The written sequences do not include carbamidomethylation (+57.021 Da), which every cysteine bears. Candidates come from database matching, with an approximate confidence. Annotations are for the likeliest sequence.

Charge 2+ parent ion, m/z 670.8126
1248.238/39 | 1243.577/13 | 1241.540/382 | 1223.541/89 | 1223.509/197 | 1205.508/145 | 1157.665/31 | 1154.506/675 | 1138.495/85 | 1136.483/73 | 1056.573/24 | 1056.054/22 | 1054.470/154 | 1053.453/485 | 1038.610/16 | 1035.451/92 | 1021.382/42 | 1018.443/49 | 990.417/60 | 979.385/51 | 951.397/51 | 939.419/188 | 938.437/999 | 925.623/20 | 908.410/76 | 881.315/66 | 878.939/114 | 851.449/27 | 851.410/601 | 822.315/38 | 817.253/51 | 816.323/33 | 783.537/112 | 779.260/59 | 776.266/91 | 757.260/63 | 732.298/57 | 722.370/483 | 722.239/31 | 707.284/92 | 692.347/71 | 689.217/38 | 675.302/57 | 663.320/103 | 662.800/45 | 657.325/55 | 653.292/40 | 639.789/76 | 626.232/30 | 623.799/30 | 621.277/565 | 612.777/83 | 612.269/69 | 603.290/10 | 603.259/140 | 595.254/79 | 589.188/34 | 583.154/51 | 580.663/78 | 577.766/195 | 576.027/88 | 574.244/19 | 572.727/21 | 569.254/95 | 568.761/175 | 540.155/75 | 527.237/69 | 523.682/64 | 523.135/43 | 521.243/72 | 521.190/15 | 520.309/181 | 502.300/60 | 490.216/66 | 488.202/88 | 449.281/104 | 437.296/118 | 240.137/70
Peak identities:
m/z 938.437: y9
m/z 1154.506: y11
m/z 851.410: y8
m/z 621.277: y12++
m/z 1053.453: y10
m/z 722.370: y7
m/z 1241.540: y12
m/z 577.766: y11++
m/z 520.309: y5
m/z 568.761: y11-H2O++
m/z 449.281: y4
m/z 569.254: y11-NH3++
m/z 1035.451: y10-H2O
m/z 1223.541: y12-H2O
m/z 612.777: y12-NH3++
m/z 527.237: y10++
m/z 612.269: y12-H2O++
m/z 490.216: b5
m/z 502.300: y5-H2O
m/z 979.385: b10
Rank 1: VSTDSESDASSKK (high)
PTMs: none
Elemental formula: C52H89N15O26
Calculated mass: 1339.6103 Da
Share of listed intensity explained: 60%
Backbone bonds with an ion: 9 of 12
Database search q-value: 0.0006
Protein: Cylicin-1 (Cylc1, A0A1B0GR13)
Protein positions: 420-432
Species: Mus musculus
Specificity: one end was not made by the enzyme
Residues the ladder does not order: S7-D8, S11-K13

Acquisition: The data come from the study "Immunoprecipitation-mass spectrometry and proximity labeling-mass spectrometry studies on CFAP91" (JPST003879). Species: Mus musculus. The sample: method: nanoLC-MS/MS, timsTOF Pro. The digesting enzyme was trypsin.